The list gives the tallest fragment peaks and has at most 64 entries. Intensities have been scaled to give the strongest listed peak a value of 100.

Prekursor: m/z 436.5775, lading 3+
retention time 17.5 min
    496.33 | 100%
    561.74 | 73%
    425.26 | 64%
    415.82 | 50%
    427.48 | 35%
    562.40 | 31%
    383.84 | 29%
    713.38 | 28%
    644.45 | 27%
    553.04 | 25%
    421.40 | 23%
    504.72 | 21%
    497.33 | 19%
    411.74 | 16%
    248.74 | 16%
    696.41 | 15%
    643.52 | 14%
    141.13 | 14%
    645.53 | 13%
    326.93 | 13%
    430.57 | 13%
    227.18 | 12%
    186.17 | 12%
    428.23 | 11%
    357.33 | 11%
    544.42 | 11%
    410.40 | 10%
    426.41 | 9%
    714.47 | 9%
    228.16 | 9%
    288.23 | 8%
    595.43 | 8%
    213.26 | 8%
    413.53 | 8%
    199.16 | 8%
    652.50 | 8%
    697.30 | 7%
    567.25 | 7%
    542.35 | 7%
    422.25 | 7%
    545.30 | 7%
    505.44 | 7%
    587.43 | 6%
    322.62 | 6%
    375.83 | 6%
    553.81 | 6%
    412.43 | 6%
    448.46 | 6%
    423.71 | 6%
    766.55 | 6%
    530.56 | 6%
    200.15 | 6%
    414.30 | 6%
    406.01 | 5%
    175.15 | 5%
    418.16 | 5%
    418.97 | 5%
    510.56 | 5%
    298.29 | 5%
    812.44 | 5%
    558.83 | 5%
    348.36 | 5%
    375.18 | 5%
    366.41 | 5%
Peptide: [+57.0215]-KNIENGVAHIR, leaning, 65% or K[+57.0215]NIENGVAHIR, doubtful, 25%
These differ only in where the modification sits.
From protein: Small ribosomal subunit protein uS11 (rpsK, A6QJ67)
Ion assignments, taking the likeliest candidate: y1 = 175.15; b1 = 186.17; y4++ = 248.74; y2 = 288.23; y5++ = 298.29; y6++ = 326.93; b6++ = 357.33; y7++ = 383.84; y3 = 425.26; y3 13C = 426.41; y8++ = 448.46; y4 = 496.33; y4 13C = 497.33; y9++ = 504.72; b4 = 542.35; y10-H2O++ = 553.04; y10++ = 561.74; y5 = 595.43; y6 = 652.50; b6 = 713.38; b6 13C = 714.47; y7 = 766.55; b7 = 812.44

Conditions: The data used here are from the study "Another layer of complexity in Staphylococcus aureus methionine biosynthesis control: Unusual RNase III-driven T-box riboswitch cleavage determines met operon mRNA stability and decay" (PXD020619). organism=Staphylococcus aureus subsp. aureus str. Newman. The sample: strain: Newman; material: cells; medium: chemically defined medium without methionine; treatment: methionine addition after methionine deprivation; dose: 10 mM methionine; time: 60 min after methionine addition; method: Orbitrap Elite, label-free. The digestion used trypsin. How were the ions fragmented? By CID. Low-resolution MS/MS; allow 0.5 m/z on fragment masses.